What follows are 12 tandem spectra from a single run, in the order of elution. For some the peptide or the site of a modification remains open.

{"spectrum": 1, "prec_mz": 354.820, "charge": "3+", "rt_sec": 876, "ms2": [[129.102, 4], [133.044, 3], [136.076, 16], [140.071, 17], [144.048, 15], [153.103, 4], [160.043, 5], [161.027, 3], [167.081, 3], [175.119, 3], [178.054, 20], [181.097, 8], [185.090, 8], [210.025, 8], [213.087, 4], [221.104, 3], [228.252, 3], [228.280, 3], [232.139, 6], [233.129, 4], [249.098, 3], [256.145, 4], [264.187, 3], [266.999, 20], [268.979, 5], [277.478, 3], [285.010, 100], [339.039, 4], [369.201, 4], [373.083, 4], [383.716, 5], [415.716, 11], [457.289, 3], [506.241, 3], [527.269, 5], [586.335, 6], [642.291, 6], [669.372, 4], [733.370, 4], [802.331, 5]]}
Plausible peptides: {"PYC[Carbamidomethyl]DGTHGR": "90%"}
Chemical formula: C43H63N15O15S
Backbone bonds with an ion: 6 of 8
Protein match: CDGSH iron-sulfur domain-containing protein 2 homologue (LOC112464312, A0A6J1R2H6)
Fragment matches: 175.119 is y1, 232.139 is y2, 369.201 is y3, 527.269 is y5, 642.291 is y6, 802.331 is y7, 233.129 is a2, 133.044 is imm. C(cam), 136.076 is imm. Y

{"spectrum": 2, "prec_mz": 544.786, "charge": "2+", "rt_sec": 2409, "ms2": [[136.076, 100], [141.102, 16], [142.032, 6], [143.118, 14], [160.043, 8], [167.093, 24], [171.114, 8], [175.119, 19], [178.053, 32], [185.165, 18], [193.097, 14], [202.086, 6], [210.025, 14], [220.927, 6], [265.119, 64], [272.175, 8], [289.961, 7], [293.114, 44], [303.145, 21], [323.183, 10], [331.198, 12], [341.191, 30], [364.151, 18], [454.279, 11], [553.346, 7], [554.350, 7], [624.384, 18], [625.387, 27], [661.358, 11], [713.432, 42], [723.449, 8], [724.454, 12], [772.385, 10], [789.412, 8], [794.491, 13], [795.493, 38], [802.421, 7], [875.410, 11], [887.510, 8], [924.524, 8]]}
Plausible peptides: {"IVDLSNDPSK isolated at M+1": "40%", "ERAEAAERR isolated at M+1": "5%"}
Fragment matches for the leading candidate: 331.198 is y3, 875.410 is y8, 185.165 is a2

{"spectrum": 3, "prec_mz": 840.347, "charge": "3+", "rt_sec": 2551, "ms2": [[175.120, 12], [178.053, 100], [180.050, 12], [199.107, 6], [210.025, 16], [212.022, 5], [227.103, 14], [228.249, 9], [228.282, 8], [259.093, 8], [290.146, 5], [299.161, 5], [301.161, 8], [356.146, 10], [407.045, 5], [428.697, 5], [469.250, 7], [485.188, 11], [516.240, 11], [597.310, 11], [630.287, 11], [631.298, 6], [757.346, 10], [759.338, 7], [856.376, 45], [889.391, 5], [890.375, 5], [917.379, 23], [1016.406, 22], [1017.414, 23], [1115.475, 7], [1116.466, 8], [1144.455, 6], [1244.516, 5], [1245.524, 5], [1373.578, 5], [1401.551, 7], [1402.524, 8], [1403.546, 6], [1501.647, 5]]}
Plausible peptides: {"KNSPDQC[Carbamidomethyl]C[Carbamidomethyl]PGEEVC[Carbamidomethyl]PENPEDR isolated at M+2": "99%"}
Chemical formula: C98H153N31O41S3
Backbone bonds with an ion: 10 of 20
Fragment matches: 175.120 is y1, 290.146 is y2, 516.240 is y4, 630.287 is y5, 759.338 is y6, 856.376 is y7, 428.697 is y7(2+), 1016.406 is y8, 1115.475 is y9, 1244.516 is y10, 1373.578 is y11, 1144.455 is b10, 1402.524 is b12, 1017.414 is y8+i, 1245.524 is y10+i

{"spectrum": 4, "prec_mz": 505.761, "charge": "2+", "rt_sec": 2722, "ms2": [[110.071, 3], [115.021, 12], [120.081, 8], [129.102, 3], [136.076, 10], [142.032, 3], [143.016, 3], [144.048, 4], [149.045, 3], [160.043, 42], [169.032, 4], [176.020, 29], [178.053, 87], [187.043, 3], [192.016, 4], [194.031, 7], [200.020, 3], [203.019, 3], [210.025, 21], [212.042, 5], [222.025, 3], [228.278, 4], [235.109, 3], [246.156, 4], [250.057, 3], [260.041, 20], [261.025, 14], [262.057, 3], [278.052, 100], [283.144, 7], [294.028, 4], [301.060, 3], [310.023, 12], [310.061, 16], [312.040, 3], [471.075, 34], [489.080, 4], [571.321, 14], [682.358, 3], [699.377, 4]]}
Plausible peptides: {"FYQPVEAR isolated at M+1": "65%"}
Fragment matches: 246.156 is y2, 571.321 is y5, 699.377 is y6, 682.358 is y6-17, 283.144 is a2, 120.081 is imm. F, 136.076 is imm. Y

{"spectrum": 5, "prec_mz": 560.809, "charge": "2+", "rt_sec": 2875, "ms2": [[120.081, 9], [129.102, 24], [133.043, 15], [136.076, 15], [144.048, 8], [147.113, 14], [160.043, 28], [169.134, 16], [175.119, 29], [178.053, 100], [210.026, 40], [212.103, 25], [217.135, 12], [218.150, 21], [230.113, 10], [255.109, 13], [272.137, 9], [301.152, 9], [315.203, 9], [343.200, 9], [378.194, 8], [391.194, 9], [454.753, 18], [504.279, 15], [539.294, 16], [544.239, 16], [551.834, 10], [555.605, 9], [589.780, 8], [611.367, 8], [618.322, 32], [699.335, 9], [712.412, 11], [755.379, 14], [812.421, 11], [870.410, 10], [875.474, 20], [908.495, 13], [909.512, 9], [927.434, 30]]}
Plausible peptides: {"LMYTVSHIR isolated at M+1": "80%"}
Fragment matches: 175.119 is y1, 611.367 is y5, 712.412 is y6, 875.474 is y7, 217.135 is a2, 136.076 is imm. Y

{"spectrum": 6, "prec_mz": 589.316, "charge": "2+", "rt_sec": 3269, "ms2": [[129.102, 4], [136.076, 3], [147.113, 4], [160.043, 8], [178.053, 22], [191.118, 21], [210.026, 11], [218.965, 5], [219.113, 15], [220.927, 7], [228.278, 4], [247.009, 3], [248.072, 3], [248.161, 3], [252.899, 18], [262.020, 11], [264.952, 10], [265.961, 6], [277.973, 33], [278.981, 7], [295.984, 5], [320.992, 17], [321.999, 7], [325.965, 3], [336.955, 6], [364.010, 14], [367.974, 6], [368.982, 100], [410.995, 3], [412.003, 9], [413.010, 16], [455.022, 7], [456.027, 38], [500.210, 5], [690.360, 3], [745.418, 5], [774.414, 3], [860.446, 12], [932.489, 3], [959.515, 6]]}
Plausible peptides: {"AFVDAQNAITK": "90%"}
Chemical formula: C52H84N14O17
Backbone bonds with an ion: 5 of 10
Fragment matches: 147.113 is y1, 248.161 is y2, 745.418 is y7, 860.446 is y8, 959.515 is y9, 219.113 is b2, 129.102 is y1-18, 191.118 is a2

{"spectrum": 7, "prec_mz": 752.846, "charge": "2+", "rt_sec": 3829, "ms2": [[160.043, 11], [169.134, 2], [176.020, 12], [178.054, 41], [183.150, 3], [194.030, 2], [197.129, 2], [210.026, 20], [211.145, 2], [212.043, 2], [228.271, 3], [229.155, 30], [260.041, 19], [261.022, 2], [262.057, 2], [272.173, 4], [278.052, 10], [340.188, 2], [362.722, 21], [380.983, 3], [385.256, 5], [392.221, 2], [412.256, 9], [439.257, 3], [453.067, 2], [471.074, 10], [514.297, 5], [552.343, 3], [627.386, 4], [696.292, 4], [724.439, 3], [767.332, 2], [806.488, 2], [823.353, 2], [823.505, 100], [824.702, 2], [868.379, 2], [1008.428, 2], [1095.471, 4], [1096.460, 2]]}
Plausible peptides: {"NNHC[Carbamidomethyl]GIATSASYPL": "90%"}
Chemical formula: C63H97N19O22S
Backbone bonds with an ion: 5 of 13
Fragment matches: 229.155 is y2, 392.221 is y3, 696.292 is b6, 767.332 is b7, 868.379 is b8, 211.145 is y2-18, 1095.471 is b11-18, 1096.460 is b11-17

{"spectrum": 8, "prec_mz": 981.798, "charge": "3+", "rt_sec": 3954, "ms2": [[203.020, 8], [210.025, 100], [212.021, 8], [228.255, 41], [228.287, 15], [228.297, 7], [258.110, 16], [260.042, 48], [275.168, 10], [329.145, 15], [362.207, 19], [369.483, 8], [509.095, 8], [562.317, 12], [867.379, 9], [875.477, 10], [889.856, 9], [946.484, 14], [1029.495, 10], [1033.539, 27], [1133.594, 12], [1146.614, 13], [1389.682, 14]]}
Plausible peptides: {"QAEQELADC[Carbamidomethyl]HEQLNELSAQNASISGAK isolated at M+2": "90%"}
Chemical formula: C119H193N37O48S
Backbone bonds with an ion: 8 of 26
Fragment matches: 275.168 is y3, 362.207 is y4, 562.317 is y6, 946.484 is y10, 1033.539 is y11, 1146.614 is y12, 1389.682 is y14, 329.145 is b3, 867.379 is b8-18, 889.856 is b15-17(2+)

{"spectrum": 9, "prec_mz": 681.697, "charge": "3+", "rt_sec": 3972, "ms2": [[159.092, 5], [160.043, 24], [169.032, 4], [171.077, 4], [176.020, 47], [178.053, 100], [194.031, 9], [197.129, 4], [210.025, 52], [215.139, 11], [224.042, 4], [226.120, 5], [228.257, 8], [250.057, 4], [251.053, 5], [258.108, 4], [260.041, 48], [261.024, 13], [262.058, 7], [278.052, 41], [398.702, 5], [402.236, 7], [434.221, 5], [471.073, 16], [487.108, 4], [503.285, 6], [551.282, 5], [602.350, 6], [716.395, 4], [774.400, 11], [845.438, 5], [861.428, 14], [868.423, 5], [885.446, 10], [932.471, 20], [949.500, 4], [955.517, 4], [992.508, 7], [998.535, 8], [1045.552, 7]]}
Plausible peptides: {"NKPSDK[Carbamyl]TALIASGDVNIEK": "30%", "NK[Carbamyl]PSDKTALIASGDVNIEK": "5%"}
Fragment matches for the leading candidate: 503.285 is y4, 602.350 is y5, 774.400 is y7, 861.428 is y8, 932.471 is y9, 1045.552 is y10, 885.446 is b8, 998.535 is b9, 226.120 is b2-17, 398.702 is b7-18(2+), 868.423 is b8-17, 434.221 is b8-18(2+)

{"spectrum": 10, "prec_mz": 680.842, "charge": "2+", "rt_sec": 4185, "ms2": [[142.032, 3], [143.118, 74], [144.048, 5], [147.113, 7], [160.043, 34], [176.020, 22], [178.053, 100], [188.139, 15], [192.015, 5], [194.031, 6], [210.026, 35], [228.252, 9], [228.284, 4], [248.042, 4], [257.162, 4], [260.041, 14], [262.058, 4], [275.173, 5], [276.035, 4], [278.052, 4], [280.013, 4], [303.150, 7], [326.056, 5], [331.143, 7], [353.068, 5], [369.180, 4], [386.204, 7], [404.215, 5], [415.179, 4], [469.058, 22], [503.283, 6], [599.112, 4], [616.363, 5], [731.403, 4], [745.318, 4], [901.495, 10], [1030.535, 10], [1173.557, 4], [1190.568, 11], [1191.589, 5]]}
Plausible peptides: {"[Carbamidomethyl]-LC[Carbamidomethyl]EGLDIVEQK": "90%"}
Chemical formula: C57H97N15O21S
Backbone bonds with an ion: 9 of 10
Fragment matches: 147.113 is y1, 275.173 is y2, 404.215 is y3, 503.283 is y4, 616.363 is y5, 731.403 is y6, 901.495 is y8, 1030.535 is y9, 1190.568 is y10, 331.143 is b2, 745.318 is b6, 257.162 is y2-18, 386.204 is y3-18, 1173.557 is y10-17, 143.118 is a1, 303.150 is a2, 415.179 is internal EGLD

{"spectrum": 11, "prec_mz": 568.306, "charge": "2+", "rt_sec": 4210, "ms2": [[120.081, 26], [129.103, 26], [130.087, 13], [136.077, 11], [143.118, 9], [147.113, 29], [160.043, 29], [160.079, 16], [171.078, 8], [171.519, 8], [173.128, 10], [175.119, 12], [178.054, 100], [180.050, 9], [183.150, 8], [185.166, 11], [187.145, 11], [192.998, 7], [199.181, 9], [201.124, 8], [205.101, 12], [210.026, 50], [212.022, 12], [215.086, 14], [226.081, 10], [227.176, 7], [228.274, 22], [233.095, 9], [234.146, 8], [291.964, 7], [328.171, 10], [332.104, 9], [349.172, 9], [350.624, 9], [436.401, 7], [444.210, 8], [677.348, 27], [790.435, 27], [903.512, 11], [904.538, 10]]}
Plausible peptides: {"MTIISQLDSK": "99%"}
Chemical formula: C48H86N12O17S
Backbone bonds with an ion: 6 of 9
Fragment matches: 147.113 is y1, 234.146 is y2, 349.172 is y3, 677.348 is y6, 790.435 is y7, 903.512 is y8, 233.095 is b2, 129.103 is y1-18, 130.087 is y1-17, 215.086 is b2-18, 328.171 is b3-18, 205.101 is a2, 444.210 is internal SQLD

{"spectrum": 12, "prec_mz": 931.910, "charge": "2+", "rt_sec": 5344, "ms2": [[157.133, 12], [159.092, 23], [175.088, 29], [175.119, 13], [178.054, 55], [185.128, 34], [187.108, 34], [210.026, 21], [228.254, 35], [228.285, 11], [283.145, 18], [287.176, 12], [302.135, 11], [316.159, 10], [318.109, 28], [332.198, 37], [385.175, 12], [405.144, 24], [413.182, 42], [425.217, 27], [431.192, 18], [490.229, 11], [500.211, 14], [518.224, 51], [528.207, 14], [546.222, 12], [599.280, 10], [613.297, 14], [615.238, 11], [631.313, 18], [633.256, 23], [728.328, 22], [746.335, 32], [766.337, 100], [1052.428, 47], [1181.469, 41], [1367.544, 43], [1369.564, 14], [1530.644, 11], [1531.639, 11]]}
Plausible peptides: {"IAFYWEGNDPEDYSR isolated at M+1": "99%"}
Chemical formula: C85H112N20O28
Backbone bonds with an ion: 8 of 14
Protein match: Acetyl-coenzyme A synthetase (LOC112452480, A0A6J1PG36)
Fragment matches: 175.119 is y1, 425.217 is y3, 766.337 is y6, 1052.428 is y9, 1181.469 is y10, 1367.544 is y11, 185.128 is b2, 332.198 is b3, 157.133 is a2, 159.092 is imm. W

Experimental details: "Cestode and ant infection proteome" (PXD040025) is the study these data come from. Material from Temnothorax nylanderi was analysed. Haemolymph in ammonium bicarbonate, reduced (DTT), alkylated (iodoacetamide), LysC/trypsin digested, C18 StageTip; nanoLC 50 cm C18, 90 min gradient, Orbitrap Exploris 480 Top20 DDA with HCD. Enzymatic digestion was performed using trypsin. MS2 fragmentation method: HCD.